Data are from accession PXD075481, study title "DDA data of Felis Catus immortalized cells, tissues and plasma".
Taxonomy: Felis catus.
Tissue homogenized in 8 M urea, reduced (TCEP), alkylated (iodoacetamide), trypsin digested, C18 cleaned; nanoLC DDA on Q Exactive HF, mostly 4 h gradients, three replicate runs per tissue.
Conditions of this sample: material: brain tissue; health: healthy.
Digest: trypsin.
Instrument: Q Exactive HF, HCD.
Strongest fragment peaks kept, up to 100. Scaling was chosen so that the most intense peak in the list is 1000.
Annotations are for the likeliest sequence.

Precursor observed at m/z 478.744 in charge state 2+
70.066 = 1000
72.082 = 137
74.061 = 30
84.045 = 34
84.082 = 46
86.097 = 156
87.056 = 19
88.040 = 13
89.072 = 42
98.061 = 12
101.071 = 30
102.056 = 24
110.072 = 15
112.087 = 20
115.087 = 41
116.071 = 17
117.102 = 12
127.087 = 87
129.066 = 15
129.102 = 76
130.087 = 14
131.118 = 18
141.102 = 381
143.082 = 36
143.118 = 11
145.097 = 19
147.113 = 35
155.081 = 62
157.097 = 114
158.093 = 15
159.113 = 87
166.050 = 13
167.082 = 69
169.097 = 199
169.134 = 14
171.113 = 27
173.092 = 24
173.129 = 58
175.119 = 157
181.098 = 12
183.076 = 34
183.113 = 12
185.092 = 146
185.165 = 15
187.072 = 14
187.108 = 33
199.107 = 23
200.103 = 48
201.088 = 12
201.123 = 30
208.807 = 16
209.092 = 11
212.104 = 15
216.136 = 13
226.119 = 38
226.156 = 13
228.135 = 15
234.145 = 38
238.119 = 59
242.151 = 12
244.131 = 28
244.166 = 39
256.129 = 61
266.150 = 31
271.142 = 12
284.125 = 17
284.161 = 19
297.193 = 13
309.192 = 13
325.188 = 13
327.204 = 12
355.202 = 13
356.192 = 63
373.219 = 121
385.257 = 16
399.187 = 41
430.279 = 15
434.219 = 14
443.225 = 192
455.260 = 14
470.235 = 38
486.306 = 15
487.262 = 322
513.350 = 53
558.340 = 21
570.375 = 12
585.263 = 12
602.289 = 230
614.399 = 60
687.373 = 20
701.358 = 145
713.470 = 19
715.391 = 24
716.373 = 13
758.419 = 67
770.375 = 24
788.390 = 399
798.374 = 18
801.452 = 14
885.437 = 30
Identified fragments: 175.12 -> y1+ +R, 373.22 -> y3+ +PT, 487.26 -> y4+ +N, 602.29 -> y5+ +D, 701.36 -> y6+ +V, 788.39 -> y7+ +S, 885.44 -> y8+ +P, 443.23 -> y8++, 169.10 -> b2+ +AP, 256.13 -> b3+ +S, 355.20 -> b4+ +V, 158.09 -> y1-NH3+, 356.19 -> y3-NH3+, 585.26 -> y5-NH3+, 770.38 -> y7-H2O+, 434.22 -> y8-H2O++, 238.12 -> b3-H2O+, 141.10 -> a2+, 228.14 -> a3+, 327.20 -> a4+, 470.24 -> precursor-NH3++, 157.10 -> PS-CO internal, 159.11 -> SV-CO internal, 167.08 -> PS-H2O internal, 171.11 -> PT-CO internal, 181.10 -> PT-H2O internal, 185.09 -> PS internal, 187.11 -> SV internal, 199.11 -> PT internal, 212.10 -> NP internal, 266.15 -> PSV-H2O internal, 284.16 -> PSV internal, 399.19 -> PSVD internal, 70.07 -> imm(P), 72.08 -> imm(V), 74.06 -> imm(T), 87.06 -> imm(N), 88.04 -> imm(D), 112.09 -> imm(R-NH3)
Top candidate: APSVDNPTR, 0.99
Share of listed intensity explained: 72% | Bonds covered: 7 of 8 | Protein match: Sema domain-containing protein (PLXNA1, A0ABI7X2V3) | Residues: 1122-1130 | Organism: Felis catus